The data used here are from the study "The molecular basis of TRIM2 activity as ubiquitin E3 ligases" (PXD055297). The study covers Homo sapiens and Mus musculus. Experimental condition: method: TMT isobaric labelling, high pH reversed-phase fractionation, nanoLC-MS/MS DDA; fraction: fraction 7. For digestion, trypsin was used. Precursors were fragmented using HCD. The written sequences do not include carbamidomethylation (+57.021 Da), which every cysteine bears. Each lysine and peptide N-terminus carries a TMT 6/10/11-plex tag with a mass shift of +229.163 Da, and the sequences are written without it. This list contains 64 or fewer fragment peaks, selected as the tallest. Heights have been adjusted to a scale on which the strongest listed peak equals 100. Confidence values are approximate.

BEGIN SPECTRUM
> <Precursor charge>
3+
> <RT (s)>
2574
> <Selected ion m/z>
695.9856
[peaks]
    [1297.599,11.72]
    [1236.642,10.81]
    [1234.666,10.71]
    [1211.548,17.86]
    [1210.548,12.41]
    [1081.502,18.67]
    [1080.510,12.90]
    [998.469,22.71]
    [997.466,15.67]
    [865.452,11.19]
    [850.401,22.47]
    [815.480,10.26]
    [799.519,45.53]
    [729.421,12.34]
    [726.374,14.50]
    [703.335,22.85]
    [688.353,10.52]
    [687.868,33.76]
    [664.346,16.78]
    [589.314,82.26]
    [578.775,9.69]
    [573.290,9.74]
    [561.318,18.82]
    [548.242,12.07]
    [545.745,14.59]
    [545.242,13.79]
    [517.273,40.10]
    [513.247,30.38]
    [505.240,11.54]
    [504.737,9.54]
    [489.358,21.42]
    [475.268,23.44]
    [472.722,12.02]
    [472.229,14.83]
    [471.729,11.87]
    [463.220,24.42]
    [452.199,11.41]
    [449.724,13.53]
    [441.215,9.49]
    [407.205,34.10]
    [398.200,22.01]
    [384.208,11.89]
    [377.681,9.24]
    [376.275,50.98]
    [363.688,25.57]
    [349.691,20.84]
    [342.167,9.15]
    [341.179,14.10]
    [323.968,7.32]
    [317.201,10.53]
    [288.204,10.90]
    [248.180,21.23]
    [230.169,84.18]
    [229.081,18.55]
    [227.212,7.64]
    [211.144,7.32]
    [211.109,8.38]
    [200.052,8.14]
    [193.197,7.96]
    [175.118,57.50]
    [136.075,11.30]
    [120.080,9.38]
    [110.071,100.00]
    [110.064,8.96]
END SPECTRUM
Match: SASNHSEM[Oxidation]FFADQVDR
How sure: 99%
Also possible: -
Matched intensity: 49% | Bonds covered: 11 of 15 | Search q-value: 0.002 | Observed mass: 2084.935 Da | Order not fixed by the main ion series: A2-S3, A11-D12, Q13-D15
Fragment ions: 175.12 [y1], 517.27 [y4], 703.34 [y6], 850.40 [y7], 997.47 [y8], 317.20 [b1], 475.27 [b3], 589.31 [b4], 726.37 [b5], 363.69 [b5 2+], 407.21 [b6 2+], 471.73 [b7 2+], 545.24 [b8 2+], 1080.51 [y9-CH4SO], 398.20 [b6-H2O 2+], 561.32 [a4], 110.07 [imm. H], 120.08 [imm. F], 230.17 [whole tag], 545.75 [b8 2+ M+1]